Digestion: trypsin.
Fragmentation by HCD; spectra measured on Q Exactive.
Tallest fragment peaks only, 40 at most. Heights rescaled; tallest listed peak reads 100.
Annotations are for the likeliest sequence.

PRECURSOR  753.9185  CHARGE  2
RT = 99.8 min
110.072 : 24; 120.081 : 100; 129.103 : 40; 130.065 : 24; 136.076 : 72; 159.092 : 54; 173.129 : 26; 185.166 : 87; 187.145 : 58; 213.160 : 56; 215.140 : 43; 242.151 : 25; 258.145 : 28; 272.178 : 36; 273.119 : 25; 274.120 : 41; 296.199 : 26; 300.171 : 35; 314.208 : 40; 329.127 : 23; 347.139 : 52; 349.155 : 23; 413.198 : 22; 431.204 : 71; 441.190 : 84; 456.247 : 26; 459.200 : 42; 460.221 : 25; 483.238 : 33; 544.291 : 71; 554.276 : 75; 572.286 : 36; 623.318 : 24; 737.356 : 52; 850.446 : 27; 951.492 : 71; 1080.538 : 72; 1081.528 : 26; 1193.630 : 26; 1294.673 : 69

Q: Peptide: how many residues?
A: Peptide length = 13 residues.

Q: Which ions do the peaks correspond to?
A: Imm-Y (136.08), a2 (185.17), b2 (213.16), b3-18 (296.20), b3 (314.21), y5 (623.32), y6 (737.36), y7 (850.45), y8 (951.49), y9 (1080.54), y10 (1193.63), y11 (1294.67)

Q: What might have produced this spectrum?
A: VITLETLNGEVYR (0.99)

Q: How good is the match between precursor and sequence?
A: Calculated m/z: 753.9118; error: +8.9 ppm.

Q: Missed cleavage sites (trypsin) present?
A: No, none.

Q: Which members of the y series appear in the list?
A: y5, y6, y7, y8, y9, y10 and y11.

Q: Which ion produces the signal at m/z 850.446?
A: The identity of the m/z 850.446 peak is y7: the last 7 residues (LNGEVYR), charge 1+.